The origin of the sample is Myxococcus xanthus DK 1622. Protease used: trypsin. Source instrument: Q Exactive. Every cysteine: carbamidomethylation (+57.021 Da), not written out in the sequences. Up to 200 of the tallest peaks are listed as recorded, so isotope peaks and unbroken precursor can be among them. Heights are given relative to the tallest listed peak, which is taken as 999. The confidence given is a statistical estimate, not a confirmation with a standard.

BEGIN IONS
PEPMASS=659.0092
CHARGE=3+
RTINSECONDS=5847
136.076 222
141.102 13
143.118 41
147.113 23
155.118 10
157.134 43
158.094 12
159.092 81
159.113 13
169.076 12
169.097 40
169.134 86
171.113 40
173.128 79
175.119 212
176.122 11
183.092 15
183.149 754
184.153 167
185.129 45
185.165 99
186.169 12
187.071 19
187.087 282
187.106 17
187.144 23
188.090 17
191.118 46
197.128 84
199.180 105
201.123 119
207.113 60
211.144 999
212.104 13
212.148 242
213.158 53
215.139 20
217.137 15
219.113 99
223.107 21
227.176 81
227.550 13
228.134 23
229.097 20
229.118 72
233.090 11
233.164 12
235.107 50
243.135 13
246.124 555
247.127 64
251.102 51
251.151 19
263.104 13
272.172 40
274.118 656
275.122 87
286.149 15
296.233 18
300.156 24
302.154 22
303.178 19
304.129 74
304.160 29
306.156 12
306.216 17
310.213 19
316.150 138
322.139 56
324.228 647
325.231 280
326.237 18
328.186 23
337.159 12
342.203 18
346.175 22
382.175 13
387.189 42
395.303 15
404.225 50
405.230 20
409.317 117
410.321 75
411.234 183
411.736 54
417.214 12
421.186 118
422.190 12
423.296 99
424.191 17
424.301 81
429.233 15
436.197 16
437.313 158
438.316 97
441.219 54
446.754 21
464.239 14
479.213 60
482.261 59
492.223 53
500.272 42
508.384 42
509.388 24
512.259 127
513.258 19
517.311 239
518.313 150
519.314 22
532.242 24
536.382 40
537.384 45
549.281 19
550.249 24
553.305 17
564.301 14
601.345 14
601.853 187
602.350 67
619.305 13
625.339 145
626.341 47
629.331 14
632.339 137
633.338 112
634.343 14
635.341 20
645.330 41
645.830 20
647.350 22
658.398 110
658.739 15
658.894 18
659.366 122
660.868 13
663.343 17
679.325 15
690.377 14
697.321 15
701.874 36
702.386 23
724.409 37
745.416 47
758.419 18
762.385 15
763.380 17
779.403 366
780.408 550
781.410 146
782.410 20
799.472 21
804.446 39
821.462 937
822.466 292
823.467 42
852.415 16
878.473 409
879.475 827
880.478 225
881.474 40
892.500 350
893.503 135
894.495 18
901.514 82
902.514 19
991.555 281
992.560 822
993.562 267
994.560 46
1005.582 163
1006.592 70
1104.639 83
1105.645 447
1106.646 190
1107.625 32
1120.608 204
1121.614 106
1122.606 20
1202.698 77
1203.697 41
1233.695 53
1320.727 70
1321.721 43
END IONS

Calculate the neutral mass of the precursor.
1974.006 Da [(m/z − 1.00728) × 3].

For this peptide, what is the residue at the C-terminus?
R, that is, arginine.

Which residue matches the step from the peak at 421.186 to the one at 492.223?
Between the peaks lies a gap of 71.037, matching alanine (A), for which the residue mass is 71.037.

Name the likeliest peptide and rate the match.
SWFAYSLDLAPVIAHER
How sure: almost certain

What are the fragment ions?
136.076	immonium Y
158.094	y1-NH3
159.092	immonium W
175.119	y1
176.122	y1 iso1
246.124	a2
247.127	a2 iso1
274.118	b2
275.122	b2 iso1
286.149	y2-H2O
300.156	internal-DLA
304.129	internal-AYS-H2O
304.160	y2
310.213	internal-PVI
316.150	internal-SLD
322.139	internal-AYS
342.203	internal-LDL
382.175	internal-FAY
411.234	y7²⁺
411.736	y7²⁺ iso1
421.186	b3
422.190	b3 iso1
424.191	y3-NH3
429.233	internal-SLDL
441.219	y3
446.754	y8²⁺
479.213	internal-YSLD
492.223	b4
512.259	y4
513.258	y4 iso1
625.339	y5
626.341	y5 iso1
647.350	internal-PVIAHE
660.868	y12²⁺
724.409	y6
821.462	y7
822.466	y7 iso1
823.467	y7 iso2
892.500	y8
893.503	y8 iso1
1005.582	y9
1006.592	y9 iso1
1120.608	y10
1121.614	y10 iso1
1233.695	y11
1320.727	y12
1321.721	y12 iso1
Looks chimeric with: LPIIVFDLTQR (2+, m/z 657.89): b2 211.144, y2 303.178, b3 324.228, y3 404.225, b4 437.313, y4 517.311, b5 536.382, y5 632.339, y6 779.403, y7 878.473, y8 991.555, y9 1104.639